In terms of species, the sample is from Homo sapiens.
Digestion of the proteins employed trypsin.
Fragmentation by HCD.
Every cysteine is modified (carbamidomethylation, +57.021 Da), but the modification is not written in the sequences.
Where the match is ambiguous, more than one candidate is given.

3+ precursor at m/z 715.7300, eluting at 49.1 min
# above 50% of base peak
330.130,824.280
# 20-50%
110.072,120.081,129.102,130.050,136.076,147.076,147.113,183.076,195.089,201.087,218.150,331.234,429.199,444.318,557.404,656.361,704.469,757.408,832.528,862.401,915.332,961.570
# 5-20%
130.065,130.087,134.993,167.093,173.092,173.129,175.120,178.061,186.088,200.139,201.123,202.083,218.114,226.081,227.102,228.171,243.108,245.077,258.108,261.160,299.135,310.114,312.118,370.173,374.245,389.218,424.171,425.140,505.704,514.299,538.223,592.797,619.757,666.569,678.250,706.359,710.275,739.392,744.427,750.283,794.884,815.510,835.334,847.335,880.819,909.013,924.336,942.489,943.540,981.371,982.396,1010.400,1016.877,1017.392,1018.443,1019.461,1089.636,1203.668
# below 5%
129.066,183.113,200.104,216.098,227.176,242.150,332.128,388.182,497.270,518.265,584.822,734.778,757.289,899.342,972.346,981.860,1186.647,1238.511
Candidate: [Acetyl]-SAEVKVTGQNQEQFLLLAK (0.90)
PTMs: acetylation on the N-terminus; Formula: C95H157N25O31; Calculated monoisotopic mass: 2144.1477 Da; Matched intensity: 52%
What each peak is:
y1 +K	147.113
y2 +A	218.150
y3 +L	331.234
y4 +L	444.318
y5 +L	557.404
y6 +F	704.469
y7 +Q	832.528
y8 +E	961.570
y9 +Q	1089.636
y10 +N	1203.668
b1 +[Acetyl]-S	130.050
b2 +A	201.087
b3 +E	330.130
b4 +V	429.199
b6 +KV	656.361
b7 +T	757.408
b9 +GQ	942.489
b11²⁺ +NQ	592.797
b14²⁺ +EQF	794.884
y1-H2O	129.102
y1-NH3	130.087
y2-H2O	200.139
y2-NH3	201.123
y7-NH3	815.510
y10-NH3	1186.647
b2-H2O	183.076
b3-H2O	312.118
b7-H2O	739.392
a2	173.092
internal GQ	186.088
internal LL	227.176
internal VK	228.171
internal QN	243.108
internal QE	258.108
internal FL	261.160
internal FLL	374.245
internal QFL	389.218
internal EQFL	518.265
imm(F)	120.081